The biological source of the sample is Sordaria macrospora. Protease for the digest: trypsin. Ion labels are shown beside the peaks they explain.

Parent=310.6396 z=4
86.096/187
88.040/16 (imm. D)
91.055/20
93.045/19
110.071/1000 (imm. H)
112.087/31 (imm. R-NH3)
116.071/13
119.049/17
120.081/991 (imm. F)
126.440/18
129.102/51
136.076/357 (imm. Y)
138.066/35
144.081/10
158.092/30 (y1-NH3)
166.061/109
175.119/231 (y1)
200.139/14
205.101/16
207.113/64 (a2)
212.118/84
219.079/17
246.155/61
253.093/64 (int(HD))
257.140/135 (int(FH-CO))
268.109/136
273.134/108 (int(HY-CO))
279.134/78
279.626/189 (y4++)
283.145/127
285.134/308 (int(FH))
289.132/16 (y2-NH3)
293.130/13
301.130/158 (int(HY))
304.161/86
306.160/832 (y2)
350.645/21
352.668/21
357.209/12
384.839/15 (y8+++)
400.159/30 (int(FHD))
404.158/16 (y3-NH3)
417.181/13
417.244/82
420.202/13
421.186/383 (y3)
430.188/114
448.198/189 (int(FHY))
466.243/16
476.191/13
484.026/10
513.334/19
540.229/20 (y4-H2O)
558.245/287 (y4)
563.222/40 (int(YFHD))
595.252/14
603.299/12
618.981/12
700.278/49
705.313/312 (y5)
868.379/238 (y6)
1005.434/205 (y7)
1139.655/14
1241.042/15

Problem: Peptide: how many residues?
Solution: Peptide length = 9 residues.

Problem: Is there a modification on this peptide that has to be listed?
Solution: The answer is no.

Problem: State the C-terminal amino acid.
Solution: Arginine, i.e. R.

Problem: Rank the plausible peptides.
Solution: SFHYFHDMR (high, 99%)

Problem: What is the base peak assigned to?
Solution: That peak, m/z 110.071, is imm. H: the immonium ion of histidine.

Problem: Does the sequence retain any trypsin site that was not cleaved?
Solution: Missed cleavages: none.

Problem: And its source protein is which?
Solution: Neutral ceramidase (SMACR_03841, A0A8S9A0L2), residues 413 to 421.

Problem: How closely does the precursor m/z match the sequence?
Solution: The theoretical m/z is 310.6396, which gives an error of +0.1 ppm.